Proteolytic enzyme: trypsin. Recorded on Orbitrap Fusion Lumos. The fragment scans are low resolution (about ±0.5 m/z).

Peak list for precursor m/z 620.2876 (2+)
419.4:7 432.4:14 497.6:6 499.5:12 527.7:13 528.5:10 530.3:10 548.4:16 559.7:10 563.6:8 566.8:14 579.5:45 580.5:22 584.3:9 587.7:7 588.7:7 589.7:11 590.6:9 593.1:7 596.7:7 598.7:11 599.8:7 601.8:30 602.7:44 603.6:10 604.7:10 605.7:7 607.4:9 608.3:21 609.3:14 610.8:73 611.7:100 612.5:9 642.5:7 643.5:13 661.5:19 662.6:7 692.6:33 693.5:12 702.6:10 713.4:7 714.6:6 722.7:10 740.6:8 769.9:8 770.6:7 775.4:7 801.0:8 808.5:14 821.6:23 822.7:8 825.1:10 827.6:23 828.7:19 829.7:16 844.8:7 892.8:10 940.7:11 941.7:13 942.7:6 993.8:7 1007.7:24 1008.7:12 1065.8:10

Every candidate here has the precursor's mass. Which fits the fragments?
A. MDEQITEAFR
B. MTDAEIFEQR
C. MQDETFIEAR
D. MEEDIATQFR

The answer is B. The counts of b and y ions that match are 4 for A, 11 for B, 2 for C and 1 for D.

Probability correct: 99%
Peak assignments: 611.7 -> p-H2O++, 579.5 -> y4, 692.6 -> y5, 1007.7 -> y8, 821.6 -> y6, 580.5 -> y4 isotope, 661.5 -> b6, 548.4 -> b5, 808.5 -> b7, 432.4 -> y3, 643.5 -> b6-H2O, 693.5 -> y5 isotope, 1008.7 -> y8 isotope, 892.8 -> y7, 1065.8 -> b9, 822.7 -> y6 isotope, 419.4 -> b4, 662.6 -> b6 isotope